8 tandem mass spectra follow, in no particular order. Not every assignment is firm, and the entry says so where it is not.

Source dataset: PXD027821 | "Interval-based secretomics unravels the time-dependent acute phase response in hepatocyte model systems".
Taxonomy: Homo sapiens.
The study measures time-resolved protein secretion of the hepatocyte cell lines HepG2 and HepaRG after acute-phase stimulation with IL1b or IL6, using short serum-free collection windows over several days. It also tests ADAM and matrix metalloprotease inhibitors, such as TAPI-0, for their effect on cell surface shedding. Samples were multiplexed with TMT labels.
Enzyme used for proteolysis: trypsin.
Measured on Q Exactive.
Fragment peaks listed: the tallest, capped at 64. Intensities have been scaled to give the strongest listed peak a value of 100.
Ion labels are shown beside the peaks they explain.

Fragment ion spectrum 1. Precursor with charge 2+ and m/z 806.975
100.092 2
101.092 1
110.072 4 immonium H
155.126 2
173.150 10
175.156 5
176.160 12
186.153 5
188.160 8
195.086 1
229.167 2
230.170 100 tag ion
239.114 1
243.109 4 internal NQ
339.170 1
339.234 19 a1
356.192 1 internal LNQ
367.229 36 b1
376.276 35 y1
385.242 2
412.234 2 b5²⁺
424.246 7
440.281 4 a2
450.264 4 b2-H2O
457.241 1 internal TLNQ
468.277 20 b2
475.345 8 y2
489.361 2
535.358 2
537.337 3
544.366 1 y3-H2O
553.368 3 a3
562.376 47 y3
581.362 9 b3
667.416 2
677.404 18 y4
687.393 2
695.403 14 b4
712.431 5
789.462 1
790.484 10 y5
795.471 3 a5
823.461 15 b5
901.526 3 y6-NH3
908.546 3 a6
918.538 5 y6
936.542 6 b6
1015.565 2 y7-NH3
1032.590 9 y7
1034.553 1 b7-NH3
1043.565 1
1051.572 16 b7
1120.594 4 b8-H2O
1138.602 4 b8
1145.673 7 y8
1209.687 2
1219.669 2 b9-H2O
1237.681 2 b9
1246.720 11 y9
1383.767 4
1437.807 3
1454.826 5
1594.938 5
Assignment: [TMT6plex]-HTLNQIDSVK[TMT6plex], firm, 99%
Bond coverage: 9 of 9
Observed mass: 1611.935 Da

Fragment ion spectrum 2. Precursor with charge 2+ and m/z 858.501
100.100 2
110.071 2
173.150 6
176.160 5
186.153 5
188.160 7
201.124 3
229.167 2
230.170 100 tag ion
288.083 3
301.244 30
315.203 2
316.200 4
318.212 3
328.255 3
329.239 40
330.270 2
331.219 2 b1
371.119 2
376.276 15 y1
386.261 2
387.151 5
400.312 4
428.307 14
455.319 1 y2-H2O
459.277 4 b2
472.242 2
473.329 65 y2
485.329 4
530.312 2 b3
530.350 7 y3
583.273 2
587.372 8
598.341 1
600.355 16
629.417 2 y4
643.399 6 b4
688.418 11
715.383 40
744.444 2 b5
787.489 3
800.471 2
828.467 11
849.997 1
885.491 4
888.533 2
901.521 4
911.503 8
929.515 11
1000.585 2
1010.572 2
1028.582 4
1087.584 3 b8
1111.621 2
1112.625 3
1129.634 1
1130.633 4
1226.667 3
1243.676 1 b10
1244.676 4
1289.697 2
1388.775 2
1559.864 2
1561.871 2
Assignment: [TMT6plex]-TQALTEVDVGPK[TMT6plex], fair, 70%; else something unlisted, speculative, 30%
Observed mass: 1714.987 Da

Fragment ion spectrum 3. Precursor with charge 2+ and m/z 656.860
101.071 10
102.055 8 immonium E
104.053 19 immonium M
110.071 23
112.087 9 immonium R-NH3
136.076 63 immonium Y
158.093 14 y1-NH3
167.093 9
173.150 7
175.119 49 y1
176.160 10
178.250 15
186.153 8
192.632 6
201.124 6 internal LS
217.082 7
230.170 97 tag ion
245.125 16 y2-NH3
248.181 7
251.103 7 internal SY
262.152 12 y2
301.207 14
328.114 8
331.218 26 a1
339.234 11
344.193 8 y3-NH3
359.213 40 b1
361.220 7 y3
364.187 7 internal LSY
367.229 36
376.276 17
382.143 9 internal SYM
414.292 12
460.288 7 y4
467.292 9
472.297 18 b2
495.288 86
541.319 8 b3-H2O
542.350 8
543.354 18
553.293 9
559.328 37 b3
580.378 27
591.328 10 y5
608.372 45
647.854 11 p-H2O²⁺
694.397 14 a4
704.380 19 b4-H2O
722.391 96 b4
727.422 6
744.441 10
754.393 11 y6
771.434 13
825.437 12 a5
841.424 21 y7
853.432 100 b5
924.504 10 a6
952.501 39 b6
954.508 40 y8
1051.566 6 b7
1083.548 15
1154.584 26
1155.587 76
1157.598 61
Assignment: [TMT6plex]-ELSYMVVSR, firm, 99%
Bond coverage: 8 of 8
Observed mass: 1311.705 Da

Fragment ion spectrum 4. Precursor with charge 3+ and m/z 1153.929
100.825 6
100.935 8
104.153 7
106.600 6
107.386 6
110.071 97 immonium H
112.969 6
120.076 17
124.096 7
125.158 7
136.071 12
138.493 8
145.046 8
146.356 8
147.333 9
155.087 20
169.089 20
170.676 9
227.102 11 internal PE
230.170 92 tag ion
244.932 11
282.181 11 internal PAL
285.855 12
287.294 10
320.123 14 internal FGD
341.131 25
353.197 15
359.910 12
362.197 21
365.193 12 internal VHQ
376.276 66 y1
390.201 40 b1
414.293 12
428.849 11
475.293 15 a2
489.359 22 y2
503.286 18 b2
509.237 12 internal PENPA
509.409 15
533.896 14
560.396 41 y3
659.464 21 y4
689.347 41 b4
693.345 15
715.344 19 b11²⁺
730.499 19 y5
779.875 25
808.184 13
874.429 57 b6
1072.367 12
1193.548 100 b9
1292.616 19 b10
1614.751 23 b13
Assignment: [TMT6plex]-C[Carbamidomethyl]IGEGQFGDVHQGIYMSPENPALAVAIK[TMT6plex], good, 90%
Bond coverage: 13 of 27
Observed mass: 3458.765 Da

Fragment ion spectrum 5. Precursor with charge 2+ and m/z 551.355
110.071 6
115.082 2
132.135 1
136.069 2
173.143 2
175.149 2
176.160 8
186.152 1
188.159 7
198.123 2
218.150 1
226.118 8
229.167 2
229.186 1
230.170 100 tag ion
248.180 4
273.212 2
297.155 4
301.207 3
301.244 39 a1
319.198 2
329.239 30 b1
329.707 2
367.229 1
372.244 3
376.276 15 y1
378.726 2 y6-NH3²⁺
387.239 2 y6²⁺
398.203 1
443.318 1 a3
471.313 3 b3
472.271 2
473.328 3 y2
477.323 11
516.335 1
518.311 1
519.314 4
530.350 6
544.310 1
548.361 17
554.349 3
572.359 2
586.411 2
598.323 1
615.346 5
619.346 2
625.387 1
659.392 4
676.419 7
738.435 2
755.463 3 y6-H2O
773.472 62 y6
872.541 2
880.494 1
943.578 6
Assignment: [TMT6plex]-VAASAPK[TMT6plex], speculative, 35%; else something unlisted, fair, 65%
Observed mass: 1100.695 Da

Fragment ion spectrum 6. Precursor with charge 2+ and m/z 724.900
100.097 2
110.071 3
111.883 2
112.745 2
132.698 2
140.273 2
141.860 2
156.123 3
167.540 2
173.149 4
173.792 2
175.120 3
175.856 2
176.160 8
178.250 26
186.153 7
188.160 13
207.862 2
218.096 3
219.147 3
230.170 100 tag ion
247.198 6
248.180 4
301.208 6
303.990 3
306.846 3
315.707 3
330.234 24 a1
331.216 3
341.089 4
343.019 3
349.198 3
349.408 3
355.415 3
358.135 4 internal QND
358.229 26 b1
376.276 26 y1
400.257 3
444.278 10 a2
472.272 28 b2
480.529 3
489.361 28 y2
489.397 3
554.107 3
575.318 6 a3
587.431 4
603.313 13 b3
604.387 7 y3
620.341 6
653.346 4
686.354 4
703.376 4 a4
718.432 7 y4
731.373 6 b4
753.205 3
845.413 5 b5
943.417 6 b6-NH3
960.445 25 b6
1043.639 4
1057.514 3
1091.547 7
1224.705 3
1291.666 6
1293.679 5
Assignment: [TMT6plex]-QNMQNDIK[TMT6plex], firm, 99%
Bond coverage: 7 of 7
Observed mass: 1447.785 Da

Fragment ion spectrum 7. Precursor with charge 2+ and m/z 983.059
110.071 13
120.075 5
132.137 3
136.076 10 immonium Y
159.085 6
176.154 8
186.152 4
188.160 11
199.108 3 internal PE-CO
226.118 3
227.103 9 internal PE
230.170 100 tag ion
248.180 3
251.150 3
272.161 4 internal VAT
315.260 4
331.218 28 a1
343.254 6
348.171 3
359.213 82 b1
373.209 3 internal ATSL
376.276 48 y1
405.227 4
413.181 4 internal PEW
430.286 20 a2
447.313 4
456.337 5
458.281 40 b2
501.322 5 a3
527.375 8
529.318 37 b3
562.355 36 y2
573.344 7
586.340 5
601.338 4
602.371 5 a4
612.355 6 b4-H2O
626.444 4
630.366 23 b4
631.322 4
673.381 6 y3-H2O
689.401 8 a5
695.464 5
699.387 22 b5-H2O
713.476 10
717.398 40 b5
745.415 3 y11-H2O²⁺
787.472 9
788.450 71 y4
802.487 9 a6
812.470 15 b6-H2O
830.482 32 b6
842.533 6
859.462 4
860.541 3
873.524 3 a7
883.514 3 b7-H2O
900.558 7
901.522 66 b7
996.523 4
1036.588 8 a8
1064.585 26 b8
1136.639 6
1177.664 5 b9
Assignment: [TMT6plex]-EVATSLAYLPEWK[TMT6plex], firm, 99%
Bond coverage: 11 of 12
Observed mass: 1964.103 Da

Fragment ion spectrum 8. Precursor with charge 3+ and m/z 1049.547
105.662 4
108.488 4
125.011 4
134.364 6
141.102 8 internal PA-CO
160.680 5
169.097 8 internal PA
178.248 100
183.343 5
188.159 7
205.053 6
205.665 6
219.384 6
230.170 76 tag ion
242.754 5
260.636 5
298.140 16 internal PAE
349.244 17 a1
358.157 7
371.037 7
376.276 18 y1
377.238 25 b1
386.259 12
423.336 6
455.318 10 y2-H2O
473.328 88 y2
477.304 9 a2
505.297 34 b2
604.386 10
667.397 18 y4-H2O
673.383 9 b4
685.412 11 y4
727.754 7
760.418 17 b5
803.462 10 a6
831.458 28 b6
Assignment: [TMT6plex]-FQPASAPAEDC[Carbamidomethyl]ISSSTEPK[TMT6plex]PDPK[TMT6plex], good, 90%
Bond coverage: 8 of 22
Observed mass: 3145.619 Da